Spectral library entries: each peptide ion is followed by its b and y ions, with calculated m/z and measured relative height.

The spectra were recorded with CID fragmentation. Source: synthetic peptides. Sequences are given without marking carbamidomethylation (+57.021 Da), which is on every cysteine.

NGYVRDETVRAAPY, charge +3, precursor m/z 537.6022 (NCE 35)
<peaks>
172.072/1 [b2+]
182.081/5 [y1+]
279.134/49 [y2+]
289.158/1 [y5++]
335.135/14 [b3+]
350.171/2 [y3+]
353.169/1 [b6++]
389.216/2 [y7++]
417.691/3 [b7++]
421.208/1 [y4+]
434.203/3 [b4+]
453.738/1 [y8++]
468.215/4 [b8++]
517.749/2 [b9++]
577.309/3 [y5+]
589.302/7 [y10++]
590.305/6 [b5+]
595.799/4 [b10++]
631.318/4 [b11++]
638.836/46 [y11++]
666.836/100 [b12++]
676.378/4 [y6+]
705.331/1 [b6+]
715.363/6 [b13++]
720.367/22 [y12++]
748.878/17 [y13++]
777.425/3 [y7+]
834.374/1 [b7+]
906.468/1 [y8+]
935.422/1 [b8+]
1021.495/1 [y9+]
</peaks>

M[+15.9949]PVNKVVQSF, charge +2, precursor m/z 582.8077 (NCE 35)
<peaks>
166.086/7 [y1+]
245.095/5 [b2+]
253.118/9 [y2+]
343.189/4 [b6++]
344.164/3 [b3+]
354.208/3 [y6++]
381.177/4 [y3+]
411.229/3 [y7++]
458.207/5 [b4+]
460.764/11 [y8++]
480.245/7 [y4+]
500.268/100 [b9++]
509.290/35 [y9++]
586.302/1 [b5+]
685.370/7 [b6+]
707.409/2 [y6+]
784.439/6 [b7+]
821.452/3 [y7+]
912.497/5 [b8+]
920.520/7 [y8+]
999.529/18 [b9+]
1017.573/2 [y9+]
</peaks>

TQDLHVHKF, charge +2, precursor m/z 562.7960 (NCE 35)
<peaks>
166.086/1 [y1+]
230.114/9 [b2+]
294.181/11 [y2+]
298.145/1 [b5++]
334.187/1 [y5++]
345.140/10 [b3+]
390.729/2 [y6++]
416.209/3 [b7++]
431.240/18 [y3+]
448.243/3 [y7++]
458.225/5 [b4+]
480.257/100 [b8++]
512.272/4 [y8++]
530.309/26 [y4+]
595.283/10 [b5+]
667.367/9 [y5+]
694.352/12 [b6+]
780.452/10 [y6+]
831.411/19 [b7+]
895.478/15 [y7+]
959.506/4 [b8+]
1023.537/1 [y8+]
</peaks>

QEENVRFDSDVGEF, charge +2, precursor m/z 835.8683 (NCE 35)
<peaks>
258.108/2 [b2+]
295.129/2 [y2+]
352.150/8 [y3+]
387.151/2 [b3+]
451.219/10 [y4+]
452.220/2 [b7++]
501.194/3 [b4+]
509.733/1 [b8++]
536.241/1 [y9++]
553.249/1 [b9++]
566.246/4 [y5+]
600.262/3 [b5+]
610.763/13 [b10++]
642.796/5 [y11++]
653.278/13 [y6+]
660.297/23 [b11++]
688.807/10 [b12++]
707.318/1 [y12++]
753.329/100 [b13++]
756.363/12 [b6+]
768.305/2 [y7+]
771.839/3 [y13++]
903.432/6 [b7+]
915.373/10 [y8+]
1018.459/18 [b8+]
1071.474/28 [y9+]
1105.491/7 [b9+]
1170.543/5 [y10+]
1220.518/18 [b10+]
1284.585/8 [y11+]
1319.586/30 [b11+]
1376.608/7 [b12+]
1413.628/6 [y12+]
1505.650/1 [b13+]
1542.671/1 [y13+]
</peaks>

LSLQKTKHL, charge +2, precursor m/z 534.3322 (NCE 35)
<peaks>
201.123/4 [b2+]
269.161/35 [y2+]
314.207/1 [b3+]
336.208/1 [b6++]
377.732/6 [y6++]
397.256/4 [y3+]
434.274/30 [y7++]
442.266/10 [b4+]
468.785/48 [b8++]
477.790/100 [y8++]
498.303/9 [y4+]
570.361/4 [b5+]
626.398/14 [y5+]
671.409/8 [b6+]
754.457/7 [y6+]
799.504/34 [b7+]
867.541/5 [y7+]
936.562/1 [b8+]
954.573/2 [y8+]
</peaks>

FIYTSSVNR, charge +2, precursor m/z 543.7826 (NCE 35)
<peaks>
175.119/1 [y1+]
238.135/1 [y4++]
261.160/33 [b2+]
289.162/3 [y2+]
388.230/5 [y3+]
413.706/10 [y7++]
424.223/10 [b3+]
470.248/1 [y8++]
475.262/11 [y4+]
525.271/15 [b4+]
562.294/18 [y5+]
612.303/3 [b5+]
663.342/26 [y6+]
699.335/1 [b6+]
798.403/1 [b7+]
826.405/100 [y7+]
912.446/1 [b8+]
939.489/1 [y8+]
</peaks>

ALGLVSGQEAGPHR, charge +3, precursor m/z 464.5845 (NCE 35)
<peaks>
175.119/1 [y1+]
185.128/6 [b2+]
205.119/1 [y3++]
233.630/1 [y4++]
242.150/3 [b3+]
269.148/1 [y5++]
312.178/1 [y2+]
333.670/1 [y6++]
355.234/5 [b4+]
397.699/1 [y7++]
409.231/1 [y3+]
426.210/6 [y8++]
454.302/5 [b5+]
466.252/1 [y4+]
469.726/1 [y9++]
519.260/21 [y10++]
537.289/1 [y5+]
541.334/1 [b6+]
575.802/4 [y11++]
598.356/1 [b7+]
604.313/100 [y12++]
609.317/1 [b13++]
666.332/1 [y6+]
726.414/1 [b8+]
794.390/1 [y7+]
851.412/1 [y8+]
855.457/1 [b9+]
926.494/1 [b10+]
938.444/1 [y9+]
983.516/1 [b11+]
1037.512/1 [y10+]
</peaks>

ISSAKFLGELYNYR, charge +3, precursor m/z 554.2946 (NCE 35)
<peaks>
175.119/1 [y1+]
201.123/7 [b2+]
244.147/1 [b5++]
288.155/1 [b3+]
308.148/6 [y4++]
338.182/4 [y2+]
359.193/1 [b4+]
364.690/10 [y5++]
374.224/2 [b7++]
402.734/1 [b8++]
429.211/1 [y6++]
452.225/16 [y3+]
457.722/4 [y7++]
467.256/7 [b9++]
487.287/2 [b5+]
523.798/22 [b10++]
587.798/2 [y9++]
605.329/5 [b11++]
615.289/41 [y4+]
634.356/1 [b6+]
651.846/4 [y10++]
662.351/2 [b12++]
687.364/6 [y11++]
728.373/9 [y5+]
730.880/100 [y12++]
743.882/1 [b13++]
747.440/4 [b7+]
774.396/48 [y13++]
804.461/2 [b8+]
857.415/1 [y6+]
914.437/2 [y7+]
933.504/14 [b9+]
1027.521/1 [y8+]
1046.588/4 [b10+]
1174.589/1 [y9+]
1209.651/1 [b11+]
1323.694/1 [b12+]
</peaks>

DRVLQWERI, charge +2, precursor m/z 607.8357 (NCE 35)
<peaks>
272.135/3 [b2+]
288.203/7 [y2+]
302.166/1 [y4++]
306.677/1 [b5++]
366.195/1 [y5++]
371.204/1 [b3+]
399.716/1 [b6++]
417.246/1 [y3+]
422.737/1 [y6++]
464.238/1 [b7++]
472.272/1 [y7++]
484.288/5 [b4+]
542.288/18 [b8++]
550.322/100 [y8++]
603.325/1 [y4+]
612.346/5 [b5+]
731.383/7 [y5+]
798.426/5 [b6+]
844.468/8 [y6+]
927.468/15 [b7+]
943.536/9 [y7+]
1083.569/1 [b8+]
1099.637/1 [y8+]
</peaks>

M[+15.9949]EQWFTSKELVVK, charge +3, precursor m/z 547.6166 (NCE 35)
<peaks>
173.128/2 [y3++]
246.181/6 [y2+]
277.085/9 [b2+]
294.192/1 [y5++]
345.250/6 [y3+]
358.239/3 [y6++]
401.755/11 [y7++]
405.144/11 [b3+]
452.279/35 [y8++]
458.334/7 [y4+]
527.737/2 [b8++]
587.376/9 [y5+]
591.223/4 [b4+]
592.258/5 [b9++]
618.853/68 [y10++]
648.800/6 [b10++]
682.882/100 [y11++]
698.334/7 [b11++]
715.471/6 [y6+]
738.292/18 [b5+]
747.404/41 [y12++]
747.869/41 [b12++]
802.503/6 [y7+]
839.339/1 [b6+]
903.551/5 [y8+]
926.371/1 [b7+]
1050.619/2 [y9+]
1054.466/1 [b8+]
1183.509/1 [b9+]
1236.699/1 [y10+]
1296.593/1 [b10+]
1395.661/1 [b11+]
</peaks>

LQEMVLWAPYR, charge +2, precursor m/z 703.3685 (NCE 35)
<peaks>
242.150/8 [b2+]
338.182/1 [y2+]
346.679/1 [y5++]
371.193/7 [b3+]
435.235/72 [y3+]
502.233/7 [b4+]
506.272/100 [y4+]
601.301/21 [b5+]
646.826/3 [y10++]
692.352/57 [y5+]
714.385/18 [b6+]
805.436/53 [y6+]
900.465/65 [b7+]
904.504/17 [y7+]
971.502/52 [b8+]
1035.544/13 [y8+]
1068.555/1 [b9+]
1164.587/34 [y9+]
1231.618/2 [b10+]
1292.646/1 [y10+]
</peaks>